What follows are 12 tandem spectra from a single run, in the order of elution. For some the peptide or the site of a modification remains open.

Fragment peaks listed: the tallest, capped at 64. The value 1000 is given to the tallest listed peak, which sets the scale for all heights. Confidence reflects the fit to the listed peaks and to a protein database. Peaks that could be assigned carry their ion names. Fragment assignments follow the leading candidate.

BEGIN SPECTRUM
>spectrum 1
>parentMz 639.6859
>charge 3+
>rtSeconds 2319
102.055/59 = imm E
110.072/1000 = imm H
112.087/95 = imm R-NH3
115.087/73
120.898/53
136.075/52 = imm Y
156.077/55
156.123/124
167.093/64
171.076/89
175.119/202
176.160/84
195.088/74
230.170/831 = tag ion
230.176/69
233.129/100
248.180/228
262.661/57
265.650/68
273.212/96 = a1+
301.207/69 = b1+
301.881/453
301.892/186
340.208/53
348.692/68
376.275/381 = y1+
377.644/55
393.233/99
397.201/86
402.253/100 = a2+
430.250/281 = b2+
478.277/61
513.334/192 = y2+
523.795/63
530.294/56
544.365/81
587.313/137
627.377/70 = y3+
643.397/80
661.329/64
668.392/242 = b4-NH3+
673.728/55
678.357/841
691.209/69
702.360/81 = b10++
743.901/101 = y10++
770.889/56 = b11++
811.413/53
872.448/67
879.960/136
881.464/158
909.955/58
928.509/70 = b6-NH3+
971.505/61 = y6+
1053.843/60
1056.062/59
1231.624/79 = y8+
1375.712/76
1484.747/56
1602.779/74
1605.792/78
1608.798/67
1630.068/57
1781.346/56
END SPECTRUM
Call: (+229.16)-AEVRPYENTNHK(+229.16) as its M+1 isotope, probability 99%
Molecular formula: C78[13C]8H136N22[15N]2O25; Monoisotopic mass: 1915.0318 Da; Matched intensity: 44%; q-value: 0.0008; Residues the ladder does not order: V3-R4, P5-Y6, E7-T9

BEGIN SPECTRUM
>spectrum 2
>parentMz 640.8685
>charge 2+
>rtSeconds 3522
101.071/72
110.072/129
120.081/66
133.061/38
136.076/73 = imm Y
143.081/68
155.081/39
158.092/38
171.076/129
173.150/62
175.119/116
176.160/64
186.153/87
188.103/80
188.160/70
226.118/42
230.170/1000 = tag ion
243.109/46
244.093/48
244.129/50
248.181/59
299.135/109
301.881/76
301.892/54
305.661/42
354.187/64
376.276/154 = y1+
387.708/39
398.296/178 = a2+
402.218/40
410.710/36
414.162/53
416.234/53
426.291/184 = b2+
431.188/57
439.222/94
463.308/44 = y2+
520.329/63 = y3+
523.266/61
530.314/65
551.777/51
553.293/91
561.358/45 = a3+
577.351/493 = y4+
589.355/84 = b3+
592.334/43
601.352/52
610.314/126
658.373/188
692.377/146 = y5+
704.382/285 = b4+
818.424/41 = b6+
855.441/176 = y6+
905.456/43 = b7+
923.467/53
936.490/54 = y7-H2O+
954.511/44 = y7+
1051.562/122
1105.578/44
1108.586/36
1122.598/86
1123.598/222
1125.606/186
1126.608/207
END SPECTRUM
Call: (+229.16)-PVYDGGSK(+229.16), probability 99%
Molecular formula: C52[13C]8H95N11[15N]2O17; Monoisotopic mass: 1279.7178 Da; Precursor error: +3.6 ppm; Matched intensity: 46%; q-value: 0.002; Residues the ladder does not order: none

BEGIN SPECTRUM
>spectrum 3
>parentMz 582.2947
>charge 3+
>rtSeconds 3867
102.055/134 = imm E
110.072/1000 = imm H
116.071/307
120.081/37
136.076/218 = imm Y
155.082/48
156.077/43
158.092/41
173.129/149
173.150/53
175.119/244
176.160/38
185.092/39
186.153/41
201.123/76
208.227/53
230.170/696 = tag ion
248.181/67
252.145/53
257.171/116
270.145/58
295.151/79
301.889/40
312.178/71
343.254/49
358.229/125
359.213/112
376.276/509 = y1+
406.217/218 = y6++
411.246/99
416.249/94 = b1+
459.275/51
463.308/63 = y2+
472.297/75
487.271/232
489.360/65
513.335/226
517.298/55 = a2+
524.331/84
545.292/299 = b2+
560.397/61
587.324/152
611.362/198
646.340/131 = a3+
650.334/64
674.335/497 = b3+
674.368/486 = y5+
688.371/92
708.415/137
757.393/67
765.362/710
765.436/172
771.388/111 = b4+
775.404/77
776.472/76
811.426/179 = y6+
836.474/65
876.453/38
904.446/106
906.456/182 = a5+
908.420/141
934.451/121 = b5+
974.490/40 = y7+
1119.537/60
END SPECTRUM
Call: (+229.16)-WEEPYHD(-18.01)GGSK(+229.16), probability 85%; or something else, probability 15%
Molecular formula: C74[13C]8H115N17[15N]2O23; Monoisotopic mass: 1743.8622 Da; Precursor error: +0.0 ppm; Matched intensity: 50%; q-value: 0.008; Residues the ladder does not order: D7-G9

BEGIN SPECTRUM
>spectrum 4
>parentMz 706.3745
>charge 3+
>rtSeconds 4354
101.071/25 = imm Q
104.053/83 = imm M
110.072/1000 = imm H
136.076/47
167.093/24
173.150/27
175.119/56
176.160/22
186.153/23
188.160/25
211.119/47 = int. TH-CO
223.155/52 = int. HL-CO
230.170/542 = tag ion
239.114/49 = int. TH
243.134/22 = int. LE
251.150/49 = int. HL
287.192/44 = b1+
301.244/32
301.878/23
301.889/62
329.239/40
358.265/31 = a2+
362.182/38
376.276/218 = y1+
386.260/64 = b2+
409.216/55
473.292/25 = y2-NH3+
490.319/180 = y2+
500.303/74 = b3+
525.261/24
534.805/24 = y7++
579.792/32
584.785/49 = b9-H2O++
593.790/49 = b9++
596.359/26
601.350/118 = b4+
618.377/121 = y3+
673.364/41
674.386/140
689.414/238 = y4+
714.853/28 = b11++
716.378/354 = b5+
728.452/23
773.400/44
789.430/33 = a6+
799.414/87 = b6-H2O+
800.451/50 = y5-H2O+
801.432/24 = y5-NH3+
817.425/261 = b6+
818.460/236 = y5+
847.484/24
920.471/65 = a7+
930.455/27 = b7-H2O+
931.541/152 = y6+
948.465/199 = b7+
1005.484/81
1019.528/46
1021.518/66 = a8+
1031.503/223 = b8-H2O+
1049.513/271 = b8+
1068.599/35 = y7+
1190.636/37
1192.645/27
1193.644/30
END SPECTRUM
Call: (+229.16)-GVNTDTMTHLEAQNK(+229.16), probability 99%
Molecular formula: C83[13C]8H151N23[15N]2O30S; Monoisotopic mass: 2116.0988 Da; Precursor error: +1.3 ppm; Matched intensity: 83%; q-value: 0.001; Peptide ends: one end was not made by the enzyme; Residues the ladder does not order: none

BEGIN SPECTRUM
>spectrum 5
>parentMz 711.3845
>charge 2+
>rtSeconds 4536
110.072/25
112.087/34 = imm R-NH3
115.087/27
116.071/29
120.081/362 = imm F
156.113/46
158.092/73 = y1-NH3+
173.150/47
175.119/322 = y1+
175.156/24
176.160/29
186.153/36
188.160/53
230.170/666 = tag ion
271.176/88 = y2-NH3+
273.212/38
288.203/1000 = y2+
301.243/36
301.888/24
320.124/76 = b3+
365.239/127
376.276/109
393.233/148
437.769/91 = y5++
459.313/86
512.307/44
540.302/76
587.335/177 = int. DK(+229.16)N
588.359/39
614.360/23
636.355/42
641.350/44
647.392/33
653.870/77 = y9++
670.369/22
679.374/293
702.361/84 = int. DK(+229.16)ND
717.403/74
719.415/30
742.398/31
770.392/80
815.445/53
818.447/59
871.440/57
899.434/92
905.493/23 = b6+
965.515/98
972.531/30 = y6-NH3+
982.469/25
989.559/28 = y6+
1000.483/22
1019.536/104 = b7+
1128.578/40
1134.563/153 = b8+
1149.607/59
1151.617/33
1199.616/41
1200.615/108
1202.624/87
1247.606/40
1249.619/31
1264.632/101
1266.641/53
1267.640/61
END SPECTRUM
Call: DGFIDK(+229.16)NDLR, probability 99%
Molecular formula: C59[13C]4H101N16[15N]O20; Monoisotopic mass: 1420.7513 Da; Precursor error: +2.2 ppm; Matched intensity: 55%; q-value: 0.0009; Residues the ladder does not order: G2-F3

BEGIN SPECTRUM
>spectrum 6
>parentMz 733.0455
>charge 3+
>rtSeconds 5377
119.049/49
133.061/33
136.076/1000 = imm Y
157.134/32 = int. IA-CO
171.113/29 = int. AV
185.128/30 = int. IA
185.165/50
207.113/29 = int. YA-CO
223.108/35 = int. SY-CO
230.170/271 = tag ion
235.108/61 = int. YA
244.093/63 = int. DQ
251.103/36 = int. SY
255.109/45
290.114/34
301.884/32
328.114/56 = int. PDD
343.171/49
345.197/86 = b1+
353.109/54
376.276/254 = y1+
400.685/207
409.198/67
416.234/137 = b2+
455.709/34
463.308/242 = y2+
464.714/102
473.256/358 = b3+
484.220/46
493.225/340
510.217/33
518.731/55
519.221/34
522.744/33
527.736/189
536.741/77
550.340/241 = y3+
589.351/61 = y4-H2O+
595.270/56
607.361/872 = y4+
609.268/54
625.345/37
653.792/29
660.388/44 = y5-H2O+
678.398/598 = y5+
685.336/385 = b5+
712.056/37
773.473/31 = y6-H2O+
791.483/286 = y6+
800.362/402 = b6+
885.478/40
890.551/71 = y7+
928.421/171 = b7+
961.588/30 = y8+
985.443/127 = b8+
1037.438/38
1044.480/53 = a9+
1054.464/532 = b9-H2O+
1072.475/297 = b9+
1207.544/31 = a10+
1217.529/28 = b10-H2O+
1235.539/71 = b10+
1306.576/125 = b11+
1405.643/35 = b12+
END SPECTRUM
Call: (+229.16)-DAGPDDQGSYAVIAGSSK(+229.16) as its M+1 isotope, probability 99%
Molecular formula: C88[13C]8H152N22[15N]2O34; Monoisotopic mass: 2195.1112 Da; Matched intensity: 80%; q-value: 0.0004; Residues the ladder does not order: P4-D5

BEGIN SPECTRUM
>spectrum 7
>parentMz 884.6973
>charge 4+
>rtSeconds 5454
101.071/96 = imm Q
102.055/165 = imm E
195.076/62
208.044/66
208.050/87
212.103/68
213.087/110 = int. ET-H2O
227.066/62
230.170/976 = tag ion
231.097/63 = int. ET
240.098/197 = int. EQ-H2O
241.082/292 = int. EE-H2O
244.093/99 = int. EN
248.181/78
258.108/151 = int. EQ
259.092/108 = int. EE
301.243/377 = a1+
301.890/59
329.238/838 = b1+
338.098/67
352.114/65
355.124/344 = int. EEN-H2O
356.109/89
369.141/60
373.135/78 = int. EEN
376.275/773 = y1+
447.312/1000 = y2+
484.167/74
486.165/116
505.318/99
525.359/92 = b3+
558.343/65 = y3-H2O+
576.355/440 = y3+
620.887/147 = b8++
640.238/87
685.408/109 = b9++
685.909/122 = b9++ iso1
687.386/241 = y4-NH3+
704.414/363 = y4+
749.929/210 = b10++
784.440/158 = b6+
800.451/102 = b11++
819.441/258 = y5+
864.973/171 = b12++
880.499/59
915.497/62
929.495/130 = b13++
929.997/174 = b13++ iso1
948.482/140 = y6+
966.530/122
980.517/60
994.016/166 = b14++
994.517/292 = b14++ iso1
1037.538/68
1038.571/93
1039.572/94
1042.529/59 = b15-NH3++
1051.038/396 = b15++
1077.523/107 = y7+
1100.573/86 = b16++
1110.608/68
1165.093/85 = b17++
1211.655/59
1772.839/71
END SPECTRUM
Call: (+229.16)-VPVSGDVK(+229.16)EETEEENVEQEEN(+0.98)QEAK(+229.16) as its M+2 isotope, probability 90%
Molecular formula: C140[13C]12H244N33[15N]3O59; Monoisotopic mass: 3532.7513 Da; Matched intensity: 84%; Residues the ladder does not order: P2-V3, S4-D6, V7-K8

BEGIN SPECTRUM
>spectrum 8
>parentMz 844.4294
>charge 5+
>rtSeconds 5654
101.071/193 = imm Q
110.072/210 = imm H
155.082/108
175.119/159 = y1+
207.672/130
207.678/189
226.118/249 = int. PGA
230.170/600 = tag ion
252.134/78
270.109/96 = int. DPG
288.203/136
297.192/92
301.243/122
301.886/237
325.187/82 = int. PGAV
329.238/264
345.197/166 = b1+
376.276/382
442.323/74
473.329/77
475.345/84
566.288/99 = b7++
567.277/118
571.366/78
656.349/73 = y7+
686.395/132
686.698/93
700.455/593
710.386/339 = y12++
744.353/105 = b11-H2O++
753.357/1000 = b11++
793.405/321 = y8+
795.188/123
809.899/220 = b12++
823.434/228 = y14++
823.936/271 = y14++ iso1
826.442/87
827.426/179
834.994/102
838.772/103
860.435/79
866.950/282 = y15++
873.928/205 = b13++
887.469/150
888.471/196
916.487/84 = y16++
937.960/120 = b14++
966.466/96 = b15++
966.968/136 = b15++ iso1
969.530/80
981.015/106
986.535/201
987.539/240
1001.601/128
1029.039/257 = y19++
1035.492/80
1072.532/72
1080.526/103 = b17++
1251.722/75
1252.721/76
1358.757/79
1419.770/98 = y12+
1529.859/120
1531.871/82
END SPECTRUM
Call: (+229.16)-DWRDETVGTTDLQQGIDPGAVSPEPGK(+229.16)DHAAQGPGR as its M+2 isotope, probability 90%
Molecular formula: C174[13C]8H285N51[15N]2O62; Monoisotopic mass: 4215.0987 Da; Matched intensity: 52%; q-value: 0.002; Residues the ladder does not order: W2-V7, G8-D11, I16-D17, P18-A20, P23-E24, P25-D28, A30-G35

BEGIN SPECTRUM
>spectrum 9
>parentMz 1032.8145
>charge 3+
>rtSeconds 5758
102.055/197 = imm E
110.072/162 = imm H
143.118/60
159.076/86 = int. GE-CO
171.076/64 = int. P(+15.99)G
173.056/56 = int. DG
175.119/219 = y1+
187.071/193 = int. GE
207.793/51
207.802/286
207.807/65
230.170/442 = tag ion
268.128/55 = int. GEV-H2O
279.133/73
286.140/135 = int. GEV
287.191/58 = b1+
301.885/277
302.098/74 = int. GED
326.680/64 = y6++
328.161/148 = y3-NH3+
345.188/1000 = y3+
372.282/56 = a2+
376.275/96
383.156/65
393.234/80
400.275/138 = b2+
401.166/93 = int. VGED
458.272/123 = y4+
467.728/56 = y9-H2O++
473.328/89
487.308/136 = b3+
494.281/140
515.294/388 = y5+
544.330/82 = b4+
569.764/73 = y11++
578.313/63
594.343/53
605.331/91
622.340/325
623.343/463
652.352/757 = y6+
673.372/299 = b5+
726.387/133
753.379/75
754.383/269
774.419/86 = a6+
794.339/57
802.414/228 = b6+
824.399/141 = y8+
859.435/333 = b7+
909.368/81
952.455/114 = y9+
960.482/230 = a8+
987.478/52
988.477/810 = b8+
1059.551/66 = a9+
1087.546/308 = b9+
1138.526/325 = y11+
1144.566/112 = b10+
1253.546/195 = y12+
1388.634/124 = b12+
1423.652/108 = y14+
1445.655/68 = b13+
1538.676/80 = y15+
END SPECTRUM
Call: (+229.16)-GLSGEEGEVGEDGLDGLDGEQGDHGIP(+15.99)GR, probability 75%; or something else, probability 25%

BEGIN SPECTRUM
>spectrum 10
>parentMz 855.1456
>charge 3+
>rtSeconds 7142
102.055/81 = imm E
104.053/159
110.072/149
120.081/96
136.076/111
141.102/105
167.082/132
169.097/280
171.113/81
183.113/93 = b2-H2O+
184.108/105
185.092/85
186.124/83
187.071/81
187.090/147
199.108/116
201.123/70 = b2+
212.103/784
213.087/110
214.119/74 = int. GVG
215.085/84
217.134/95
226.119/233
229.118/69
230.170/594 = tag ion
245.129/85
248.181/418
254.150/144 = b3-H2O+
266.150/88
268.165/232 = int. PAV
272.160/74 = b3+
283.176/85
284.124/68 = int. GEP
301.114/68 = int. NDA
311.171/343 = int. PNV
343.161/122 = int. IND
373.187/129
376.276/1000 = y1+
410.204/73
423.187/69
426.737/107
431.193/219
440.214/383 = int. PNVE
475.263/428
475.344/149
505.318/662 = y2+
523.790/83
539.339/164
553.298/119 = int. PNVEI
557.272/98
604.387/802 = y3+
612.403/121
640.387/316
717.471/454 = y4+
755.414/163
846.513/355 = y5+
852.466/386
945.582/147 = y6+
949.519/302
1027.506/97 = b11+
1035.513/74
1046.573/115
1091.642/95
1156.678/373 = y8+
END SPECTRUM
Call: ISAINDAGVGEPAVIPNVEIVEK(+229.16), probability 90%
Molecular formula: C111[13C]4H192N27[15N]O37; Monoisotopic mass: 2562.4108 Da; Precursor error: +1.6 ppm; Matched intensity: 48%; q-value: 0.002; Residues the ladder does not order: I1-S2, I4-E11, P12-I15, P16-N17

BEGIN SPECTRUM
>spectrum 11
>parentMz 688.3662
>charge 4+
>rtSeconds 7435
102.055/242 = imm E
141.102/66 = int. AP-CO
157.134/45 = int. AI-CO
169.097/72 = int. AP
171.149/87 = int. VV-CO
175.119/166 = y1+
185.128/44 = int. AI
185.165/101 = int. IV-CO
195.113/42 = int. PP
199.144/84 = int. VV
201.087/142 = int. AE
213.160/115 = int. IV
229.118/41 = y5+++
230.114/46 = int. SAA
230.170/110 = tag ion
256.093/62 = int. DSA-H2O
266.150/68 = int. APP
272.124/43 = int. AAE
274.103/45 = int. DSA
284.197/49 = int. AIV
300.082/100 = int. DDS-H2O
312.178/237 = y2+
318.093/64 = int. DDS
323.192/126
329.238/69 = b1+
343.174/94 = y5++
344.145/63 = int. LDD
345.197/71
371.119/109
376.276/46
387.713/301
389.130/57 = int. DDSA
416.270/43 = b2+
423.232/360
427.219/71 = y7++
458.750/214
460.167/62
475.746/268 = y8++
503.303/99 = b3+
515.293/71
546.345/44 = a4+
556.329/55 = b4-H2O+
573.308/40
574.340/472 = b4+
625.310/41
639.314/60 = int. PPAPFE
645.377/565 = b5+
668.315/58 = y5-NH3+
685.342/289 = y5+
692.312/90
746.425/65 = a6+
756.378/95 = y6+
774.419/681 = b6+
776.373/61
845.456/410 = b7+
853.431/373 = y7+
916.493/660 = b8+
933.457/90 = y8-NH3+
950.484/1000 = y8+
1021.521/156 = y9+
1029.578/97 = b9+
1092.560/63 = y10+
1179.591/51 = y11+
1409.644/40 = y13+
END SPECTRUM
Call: (+229.16)-VSSAAEAAIVVLDDSAAPPAPFEHR as its M+1 isotope, probability 99%
Molecular formula: C119[13C]4H194N31[15N]O39; Monoisotopic mass: 2748.4285 Da; Matched intensity: 84%; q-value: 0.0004; Residues the ladder does not order: V10-L12, P21-E23

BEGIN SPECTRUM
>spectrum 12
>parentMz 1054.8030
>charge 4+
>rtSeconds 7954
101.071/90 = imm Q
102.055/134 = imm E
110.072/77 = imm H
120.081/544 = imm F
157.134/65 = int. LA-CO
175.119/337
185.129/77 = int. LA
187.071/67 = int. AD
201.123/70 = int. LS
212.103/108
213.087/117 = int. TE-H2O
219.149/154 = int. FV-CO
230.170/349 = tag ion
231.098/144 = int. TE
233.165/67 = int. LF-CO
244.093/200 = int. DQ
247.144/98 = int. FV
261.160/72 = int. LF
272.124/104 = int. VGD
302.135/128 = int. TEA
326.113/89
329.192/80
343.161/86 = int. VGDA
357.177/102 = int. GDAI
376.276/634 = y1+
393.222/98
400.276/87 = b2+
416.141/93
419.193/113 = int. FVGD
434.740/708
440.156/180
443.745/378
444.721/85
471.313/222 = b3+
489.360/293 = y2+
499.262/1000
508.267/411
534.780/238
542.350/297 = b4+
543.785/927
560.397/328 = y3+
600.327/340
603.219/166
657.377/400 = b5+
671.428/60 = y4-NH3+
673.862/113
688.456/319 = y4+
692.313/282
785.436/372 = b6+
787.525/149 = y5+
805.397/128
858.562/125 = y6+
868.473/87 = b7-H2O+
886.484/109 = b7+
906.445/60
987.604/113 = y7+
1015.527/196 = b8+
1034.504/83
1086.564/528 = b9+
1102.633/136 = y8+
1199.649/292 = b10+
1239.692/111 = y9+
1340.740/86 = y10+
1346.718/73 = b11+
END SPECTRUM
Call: (+229.16)-GLAADQTEALFVGDAILSVN(+0.98)GEDLSSATHDEAVQALK(+229.16) as its M+1 isotope, probability 60%; or (+229.16)-GLAADQTEALFVGDAILSVNGEDLSSATHDEAVQALK(+229.16) as its M+2 isotope, probability 25%
The 1 Da shift has two readings: isotope or deamidation.

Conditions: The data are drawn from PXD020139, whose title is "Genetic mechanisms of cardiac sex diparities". The specimen is from Mus musculus. The study examines sex differences in mouse heart proteomes across the genetically diverse Collaborative Cross founder strains, in four core genotypes mice separating hormonal from chromosomal effects, and in embryonic day 9.5 hearts. Adult hearts were quantified with TMT 10-plex sets mixing sexes and strains or genotypes; embryonic hearts were analysed label-free. Sample conditions: material: heart; mixed conditions: sexes and strains or genotypes in one TMT set; fraction: 3. For digestion, trypsin was used. Setup: Q Exactive HF, HCD.